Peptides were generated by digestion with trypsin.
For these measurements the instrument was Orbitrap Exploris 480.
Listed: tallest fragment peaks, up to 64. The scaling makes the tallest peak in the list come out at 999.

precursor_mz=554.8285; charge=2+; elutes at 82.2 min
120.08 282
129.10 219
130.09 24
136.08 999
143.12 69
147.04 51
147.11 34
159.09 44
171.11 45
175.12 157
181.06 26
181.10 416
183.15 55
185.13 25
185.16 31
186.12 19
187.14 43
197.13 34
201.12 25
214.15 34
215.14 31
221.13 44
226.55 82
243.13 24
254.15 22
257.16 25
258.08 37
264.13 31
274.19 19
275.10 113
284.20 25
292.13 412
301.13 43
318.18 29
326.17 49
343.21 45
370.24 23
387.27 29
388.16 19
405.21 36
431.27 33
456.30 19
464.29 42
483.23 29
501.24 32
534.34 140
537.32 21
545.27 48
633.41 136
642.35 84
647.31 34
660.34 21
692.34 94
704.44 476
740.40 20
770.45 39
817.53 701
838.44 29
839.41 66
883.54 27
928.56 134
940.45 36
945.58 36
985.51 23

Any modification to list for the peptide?
No modification to report.

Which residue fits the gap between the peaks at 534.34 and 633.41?
The spacing comes out at 99.07. That corresponds to valine (V), residue mass 99.07.

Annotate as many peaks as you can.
[(136.08, "imm Y"), (817.53, "y7"), (704.44, "y6"), (292.13, "b2"), (120.08, "imm F"), (175.12, "y1"), (534.34, "y4"), (633.41, "y5"), (928.56, "y8-NH3"), (275.10, "b2-NH3"), (143.12, "int. AV-CO"), (171.11, "int. AV"), (405.21, "b3"), (945.58, "y8"), (431.27, "int. IAVF"), (264.13, "a2"), (318.18, "int. AVF"), (387.27, "y3"), (257.16, "y2-NH3"), (284.20, "int. IAV"), (185.13, "int. IA"), (370.24, "y3-NH3"), (274.19, "y2")]

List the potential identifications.
  YQIAVFLVR: high, 99%

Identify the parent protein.
S-layer protein (Ferpe_1923, H9UEM9), residues 60 to 68.

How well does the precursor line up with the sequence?
Expected m/z 554.8293; deviation -1.5 ppm.

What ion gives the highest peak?
Ion imm Y is the peak at m/z 136.08: the immonium ion of tyrosine.

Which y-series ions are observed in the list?
y1, y2, y3, y4, y5, y6, y7 and y8.